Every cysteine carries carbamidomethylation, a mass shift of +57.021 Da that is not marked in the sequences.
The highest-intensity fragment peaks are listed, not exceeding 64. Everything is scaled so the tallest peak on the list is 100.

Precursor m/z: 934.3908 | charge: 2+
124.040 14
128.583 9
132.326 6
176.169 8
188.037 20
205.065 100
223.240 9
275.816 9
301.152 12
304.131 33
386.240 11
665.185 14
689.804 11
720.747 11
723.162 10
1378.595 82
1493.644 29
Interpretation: GM(ox)VADPEECDMEELVK
Conf.: possible, 60%
Also possible: none in contention
Explained peaks: [(205.07, "b2"), (304.13, "b3"), (689.80, "y11++"), (1378.60, "y11")]

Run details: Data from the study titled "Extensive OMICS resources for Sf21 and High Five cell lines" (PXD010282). Organisms in this study: Spodoptera frugiperda and Trichoplusia ni. Recorded for this sample: strain: High Five; material: cells; extract: tryptic peptides, high pH reversed-phase prefractionated; method: MaxQuant Andromeda peak list, HCD FTMS. The digest was prepared with trypsin. Note that fragments of known charge are reported as if singly charged.